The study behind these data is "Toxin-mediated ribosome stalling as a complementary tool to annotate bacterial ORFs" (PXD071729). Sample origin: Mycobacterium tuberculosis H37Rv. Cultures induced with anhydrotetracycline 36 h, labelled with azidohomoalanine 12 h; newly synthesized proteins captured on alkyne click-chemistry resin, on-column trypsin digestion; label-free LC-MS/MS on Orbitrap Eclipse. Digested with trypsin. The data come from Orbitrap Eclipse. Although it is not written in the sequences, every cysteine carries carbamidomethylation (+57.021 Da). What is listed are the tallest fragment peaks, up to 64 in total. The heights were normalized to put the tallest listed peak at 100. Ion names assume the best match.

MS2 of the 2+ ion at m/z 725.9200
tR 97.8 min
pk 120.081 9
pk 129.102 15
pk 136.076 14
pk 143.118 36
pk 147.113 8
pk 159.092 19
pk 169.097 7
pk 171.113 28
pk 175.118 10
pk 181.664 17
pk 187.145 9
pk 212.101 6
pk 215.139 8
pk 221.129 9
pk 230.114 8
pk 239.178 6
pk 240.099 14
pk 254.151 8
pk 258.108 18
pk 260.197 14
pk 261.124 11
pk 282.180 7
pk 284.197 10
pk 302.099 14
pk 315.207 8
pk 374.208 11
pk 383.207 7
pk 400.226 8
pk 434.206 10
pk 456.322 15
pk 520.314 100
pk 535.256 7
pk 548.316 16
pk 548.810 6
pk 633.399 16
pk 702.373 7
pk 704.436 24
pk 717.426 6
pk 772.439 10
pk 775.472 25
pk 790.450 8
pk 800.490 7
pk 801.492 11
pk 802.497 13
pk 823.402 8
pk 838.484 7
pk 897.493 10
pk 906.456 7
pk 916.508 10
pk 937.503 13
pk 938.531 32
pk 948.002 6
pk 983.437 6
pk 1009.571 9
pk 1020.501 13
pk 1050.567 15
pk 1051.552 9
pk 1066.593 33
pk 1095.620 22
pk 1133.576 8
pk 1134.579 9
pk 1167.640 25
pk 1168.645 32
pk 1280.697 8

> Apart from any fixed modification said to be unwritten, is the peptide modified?
No.

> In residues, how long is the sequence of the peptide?
Its length is 14 residues.

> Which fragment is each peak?
147.113 is y1, 260.197 is y2, 520.314 is y4, 633.399 is y5, 704.436 is y6, 775.472 is y7, 938.531 is y8, 1009.571 is y9, 1066.593 is y10, 1167.640 is y11, 171.113 is b2, 284.197 is b3, 129.102 is y1-18, 143.118 is a2, 187.145 is LT-28 internal, 212.101 is TGA-18 internal, 215.139 is LT internal, 230.114 is TGA internal, 261.124 is PY internal, 282.180 is ALP internal, 374.208 is LPY internal, 136.076 is immonium Y, 1168.645 is y11 isotope

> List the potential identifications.
  AVLTGAYAALPYLK: confident